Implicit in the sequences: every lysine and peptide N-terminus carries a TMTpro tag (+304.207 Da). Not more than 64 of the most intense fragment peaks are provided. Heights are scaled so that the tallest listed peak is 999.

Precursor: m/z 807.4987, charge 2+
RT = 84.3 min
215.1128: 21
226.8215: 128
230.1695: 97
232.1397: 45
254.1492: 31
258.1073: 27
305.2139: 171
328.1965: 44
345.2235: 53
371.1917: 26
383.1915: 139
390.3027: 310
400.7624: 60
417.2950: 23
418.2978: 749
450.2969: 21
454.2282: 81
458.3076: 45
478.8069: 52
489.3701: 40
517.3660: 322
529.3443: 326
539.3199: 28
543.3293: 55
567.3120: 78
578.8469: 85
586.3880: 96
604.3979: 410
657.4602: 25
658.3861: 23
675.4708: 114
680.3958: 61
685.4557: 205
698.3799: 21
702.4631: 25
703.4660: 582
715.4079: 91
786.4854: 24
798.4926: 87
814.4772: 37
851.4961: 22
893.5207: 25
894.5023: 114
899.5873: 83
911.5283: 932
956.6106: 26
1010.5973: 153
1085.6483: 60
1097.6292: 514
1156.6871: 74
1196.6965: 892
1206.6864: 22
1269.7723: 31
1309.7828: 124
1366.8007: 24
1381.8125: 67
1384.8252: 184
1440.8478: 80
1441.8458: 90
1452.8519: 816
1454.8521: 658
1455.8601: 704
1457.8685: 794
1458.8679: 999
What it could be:
- IVSVPVGEALLGR | 99%
Mods: only the fixed ones
Share of listed intensity explained: 57%
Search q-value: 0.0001
Protein: ATP synthase subunit alpha (atpA, Q6MGM5)
Ions assigned: 232.14 [y2], 345.22 [y3], 458.31 [y4], 529.34 [y5], 658.39 [y6], 715.41 [y7], 814.48 [y8], 911.53 [y9], 1010.60 [y10], 1097.63 [y11], 1196.70 [y12], 418.30 [b1], 517.37 [b2], 604.40 [b3], 703.47 [b4], 899.59 [b6], 956.61 [b7], 1085.65 [b8], 1156.69 [b9], 1269.77 [b10], 215.11 [y2-NH3], 328.20 [y3-NH3], 698.38 [y7-NH3], 893.52 [y9-H2O], 894.50 [y9-NH3], 586.39 [b3-H2O], 685.46 [b4-H2O], 390.30 [a1], 489.37 [a2], 675.47 [a4], 798.49 [prec-H2O++], 254.15 [internal PVG], 258.11 [internal GEA], 371.19 [internal GEAL], 383.19 [internal PVGE], 454.23 [internal PVGEA], 567.31 [internal PVGEAL], 305.21 [intact tag]

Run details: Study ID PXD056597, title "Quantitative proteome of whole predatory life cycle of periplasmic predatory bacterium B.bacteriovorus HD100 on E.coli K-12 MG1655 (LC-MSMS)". Source organism: Bdellovibrio bacteriovorus HD100. Conditions of this sample: strain: HD100 and K-12 MG1655; material: cell pellet; genotype: wild type; medium: Ca/HEPES buffer. Digestion was done with trypsin. The instrument used was Orbitrap Fusion Lumos.